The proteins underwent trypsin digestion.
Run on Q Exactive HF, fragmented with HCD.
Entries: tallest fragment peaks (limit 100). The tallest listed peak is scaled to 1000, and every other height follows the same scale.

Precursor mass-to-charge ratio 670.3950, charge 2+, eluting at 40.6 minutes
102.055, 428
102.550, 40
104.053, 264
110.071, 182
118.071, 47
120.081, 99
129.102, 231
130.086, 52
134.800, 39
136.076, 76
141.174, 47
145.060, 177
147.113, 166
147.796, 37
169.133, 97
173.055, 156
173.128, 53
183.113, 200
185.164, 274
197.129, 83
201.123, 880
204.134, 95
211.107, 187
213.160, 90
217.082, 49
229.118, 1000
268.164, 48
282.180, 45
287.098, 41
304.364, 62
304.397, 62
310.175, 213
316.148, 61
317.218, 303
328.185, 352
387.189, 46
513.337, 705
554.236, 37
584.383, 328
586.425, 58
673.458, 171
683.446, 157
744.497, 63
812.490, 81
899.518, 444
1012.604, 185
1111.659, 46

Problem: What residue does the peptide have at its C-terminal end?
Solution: Lysine [K].

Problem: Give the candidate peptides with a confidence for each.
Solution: EVVLSEVAPLVGK 98%

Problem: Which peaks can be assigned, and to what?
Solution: a1 = 102.055; y1-H2O = 129.102; y1-NH3 = 130.086; y1 = 147.113; int. VL-CO = 185.164; a2 = 201.123; y2 = 204.134; b2-H2O = 211.107; int. VL = 213.160; int. SE = 217.082; b2 = 229.118; int. VAP = 268.164; int. APL = 282.180; b3-H2O = 310.175; int. SEV = 316.148; b3 = 328.185; int. SEVA = 387.189; y5 = 513.337; y6 = 584.383; y7 = 683.446; y8 = 812.490; y9 = 899.518; y10 = 1012.604; y11 = 1111.659

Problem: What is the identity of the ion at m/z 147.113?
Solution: The m/z 147.113 peak is y1, meaning the last residue (K), charge 1+.